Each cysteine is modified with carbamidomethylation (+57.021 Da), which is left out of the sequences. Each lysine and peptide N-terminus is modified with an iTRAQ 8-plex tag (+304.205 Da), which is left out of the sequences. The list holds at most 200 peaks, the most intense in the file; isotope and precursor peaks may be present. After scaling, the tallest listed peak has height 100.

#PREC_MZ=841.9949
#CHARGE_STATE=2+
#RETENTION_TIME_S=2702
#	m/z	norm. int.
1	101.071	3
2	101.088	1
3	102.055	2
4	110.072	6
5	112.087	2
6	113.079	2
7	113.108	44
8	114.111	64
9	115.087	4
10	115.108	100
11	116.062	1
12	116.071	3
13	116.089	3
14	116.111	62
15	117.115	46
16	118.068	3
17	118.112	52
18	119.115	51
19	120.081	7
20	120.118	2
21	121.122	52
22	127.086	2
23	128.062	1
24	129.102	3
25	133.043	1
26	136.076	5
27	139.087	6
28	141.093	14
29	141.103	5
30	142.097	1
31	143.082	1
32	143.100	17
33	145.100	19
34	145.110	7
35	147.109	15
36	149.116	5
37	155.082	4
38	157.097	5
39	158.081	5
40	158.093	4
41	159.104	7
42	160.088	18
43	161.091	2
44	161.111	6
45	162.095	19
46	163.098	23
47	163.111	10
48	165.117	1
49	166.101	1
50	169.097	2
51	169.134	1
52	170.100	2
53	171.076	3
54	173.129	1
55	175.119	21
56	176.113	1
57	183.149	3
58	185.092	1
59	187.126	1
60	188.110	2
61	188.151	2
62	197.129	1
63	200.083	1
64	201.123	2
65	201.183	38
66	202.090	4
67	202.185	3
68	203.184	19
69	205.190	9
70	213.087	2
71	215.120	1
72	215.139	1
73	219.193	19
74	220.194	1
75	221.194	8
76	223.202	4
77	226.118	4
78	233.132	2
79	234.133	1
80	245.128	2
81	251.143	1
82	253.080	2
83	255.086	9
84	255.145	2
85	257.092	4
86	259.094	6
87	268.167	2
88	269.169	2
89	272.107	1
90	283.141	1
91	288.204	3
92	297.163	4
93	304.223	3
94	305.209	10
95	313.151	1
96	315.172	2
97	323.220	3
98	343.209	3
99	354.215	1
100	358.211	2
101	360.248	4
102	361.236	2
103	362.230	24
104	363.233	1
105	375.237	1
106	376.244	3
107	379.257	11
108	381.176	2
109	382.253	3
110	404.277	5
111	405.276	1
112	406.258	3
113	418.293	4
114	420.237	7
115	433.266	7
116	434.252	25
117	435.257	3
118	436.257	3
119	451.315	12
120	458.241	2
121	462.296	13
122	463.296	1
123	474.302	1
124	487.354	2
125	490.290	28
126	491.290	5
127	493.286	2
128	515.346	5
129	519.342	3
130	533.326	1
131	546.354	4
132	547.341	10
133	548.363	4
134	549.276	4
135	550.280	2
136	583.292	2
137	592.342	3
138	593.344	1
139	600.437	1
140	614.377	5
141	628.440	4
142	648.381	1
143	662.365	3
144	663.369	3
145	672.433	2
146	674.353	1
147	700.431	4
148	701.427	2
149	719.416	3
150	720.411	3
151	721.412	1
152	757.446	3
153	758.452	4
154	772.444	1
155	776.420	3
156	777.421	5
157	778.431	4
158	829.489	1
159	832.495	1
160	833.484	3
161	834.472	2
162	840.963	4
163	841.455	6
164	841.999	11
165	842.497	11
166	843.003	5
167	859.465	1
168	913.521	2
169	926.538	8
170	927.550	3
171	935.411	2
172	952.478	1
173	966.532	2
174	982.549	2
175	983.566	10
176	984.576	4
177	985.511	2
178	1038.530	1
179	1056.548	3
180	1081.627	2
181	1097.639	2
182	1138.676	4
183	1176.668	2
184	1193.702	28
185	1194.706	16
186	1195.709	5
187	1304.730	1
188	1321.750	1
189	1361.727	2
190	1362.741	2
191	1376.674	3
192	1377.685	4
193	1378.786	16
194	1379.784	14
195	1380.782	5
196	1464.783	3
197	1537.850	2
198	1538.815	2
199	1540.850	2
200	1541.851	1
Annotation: y1 +R = 175.119 | y2 +L = 288.204 | y3 +S = 375.237 | y4 +V = 474.302 | y7 +GVQ = 758.452 | y8 +A = 829.489 | y9 +P = 926.538 | y10 +G = 983.566 | y12 +PL = 1193.702 | y13 +Q = 1321.750 | b1 +G = 362.230 | b2 +Q = 490.290 | b4 +PL = 700.431 | b5 +G = 757.446 | b8 +PAG = 982.549 | b9 +V = 1081.627 | y1-17 = 158.093 | y3-17 = 358.211 | y10-17 = 966.532 | y12-17 = 1176.668 | y13-17 = 1304.730 | b12-17 = 1378.786 | a2 = 462.296 | a4 = 672.433 | precursor-17^2 = 833.484 | precursor^2 = 841.999 | internal-GPA = 226.118 | internal-PLG = 268.167 | internal-GPAG = 283.141 | internal-PLGPA = 436.257 | imm Q = 101.071 | imm R-17 = 112.087 | tag reporter = 113.108 | tag reporter = 114.111 | tag reporter = 115.108 | tag reporter = 116.111 | tag reporter = 117.115 | tag reporter = 118.112 | tag reporter = 119.115 | tag reporter = 120.118 | tag reporter = 121.122 | b1 iso1 = 363.233 | a2 iso1 = 463.296 | b2 iso1 = 491.290 | precursor^2 iso1 = 842.497 | precursor^2 iso2 = 843.003 | y9 iso1 = 927.550 | y10 iso1 = 984.576 | y12 iso1 = 1194.706 | y12 iso2 = 1195.709 | b12-17 iso1 = 1379.784 | b12-17 iso2 = 1380.782
Peptide call: GQPLGPAGVQVSLR (99%)
Modified residues: only the fixed ones
Molecular formula: C67[13C]7H127N22[15N]O21
Calculated monoisotopic mass: 1681.9782 Da
Mass error: -1.8 ppm
Backbone bonds with an ion: 12 of 13
Neutral mass: 1681.975 Da
Order taken from the database: P3-L4

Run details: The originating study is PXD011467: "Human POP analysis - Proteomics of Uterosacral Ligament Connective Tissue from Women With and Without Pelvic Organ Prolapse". Organism(s): Homo sapiens. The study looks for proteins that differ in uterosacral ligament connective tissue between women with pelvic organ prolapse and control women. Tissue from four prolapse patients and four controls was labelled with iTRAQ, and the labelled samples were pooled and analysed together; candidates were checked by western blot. Recorded for this sample: material: uterosacral ligament connective tissue. Digest: trypsin. Instrument: Q Exactive.